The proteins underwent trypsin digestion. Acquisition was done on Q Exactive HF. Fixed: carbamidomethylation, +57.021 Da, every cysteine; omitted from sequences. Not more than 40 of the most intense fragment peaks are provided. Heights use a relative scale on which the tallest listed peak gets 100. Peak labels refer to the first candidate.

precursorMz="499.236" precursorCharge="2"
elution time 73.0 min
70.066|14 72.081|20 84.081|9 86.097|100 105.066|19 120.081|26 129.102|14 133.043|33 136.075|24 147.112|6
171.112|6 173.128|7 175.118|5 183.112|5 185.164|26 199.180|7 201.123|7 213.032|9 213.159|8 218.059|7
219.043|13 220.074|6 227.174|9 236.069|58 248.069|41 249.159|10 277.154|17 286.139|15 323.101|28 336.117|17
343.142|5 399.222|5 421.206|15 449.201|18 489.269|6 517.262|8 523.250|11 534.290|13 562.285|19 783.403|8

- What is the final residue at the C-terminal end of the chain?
  Glycine [G].

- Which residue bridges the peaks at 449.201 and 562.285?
  The gap equals 113.084 and corresponds to leucine or isoleucine (L/I), which has a residue mass of 113.084.

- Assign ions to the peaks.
  86.097: immonium L/I, 236.069: y2, 133.043: immonium C(cam), 323.101: y3, 136.075: immonium Y, 562.285: b5, 449.201: b4, 336.117: internal GDY, 421.206: a4, 286.139: b3, 534.290: a5, 218.059: y2-H2O, 171.112: b2

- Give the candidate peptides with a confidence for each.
  LGDYLLSCG [0.99]